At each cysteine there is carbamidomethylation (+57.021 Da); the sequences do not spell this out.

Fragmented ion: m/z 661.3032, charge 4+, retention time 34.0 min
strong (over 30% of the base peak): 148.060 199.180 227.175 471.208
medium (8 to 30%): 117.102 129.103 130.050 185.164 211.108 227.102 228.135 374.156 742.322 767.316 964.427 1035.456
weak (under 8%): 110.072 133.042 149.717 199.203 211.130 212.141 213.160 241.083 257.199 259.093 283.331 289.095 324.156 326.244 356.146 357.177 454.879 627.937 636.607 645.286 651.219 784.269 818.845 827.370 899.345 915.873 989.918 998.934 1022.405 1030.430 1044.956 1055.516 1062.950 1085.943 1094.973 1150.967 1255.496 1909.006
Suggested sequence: LLVQECM(ox)VHDCADGKKPSSPPEE
Reliability: 90%
Also possible: none in contention
Modified residues: oxidation on M7
Cleavages seen: 8 of 22
Protein: Urokinase-type plasminogen activator (PLAU, P00749)
Residues: 141-163
Protein's organism: Homo sapiens
Order not shown by the fragments: Q4-E5, C6-V8, H9-K16, P17-S19, P21-E22
Assigned peaks: 110.072 (immonium H), 130.050 (y1-H2O), 133.042 (immonium C(cam)), 148.060 (y1), 185.164 (internal LV-CO), 199.180 (a2), 213.160 (internal LV), 227.102 (internal PE), 227.175 (b2), 228.135 (internal VQ), 257.199 (internal KK), 259.093 (y2-H2O), 324.156 (internal PPE), 326.244 (b3), 356.146 (y3-H2O), 357.177 (internal VQE), 374.156 (y3), 471.208 (y4), 742.322 (y7), 818.845 (y15-NH3 2+), 827.370 (y15 2+), 1030.430 (y18 2+), 1085.943 (y19-H2O 2+)

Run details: The sample was obtained from Homo sapiens. Experimental condition: material: urine; method: Orbitrap Exploris 480, FAIMS 3 compensation voltages, 180 min gradient. Protease: trypsin. Tandem mass spectra were obtained by HCD.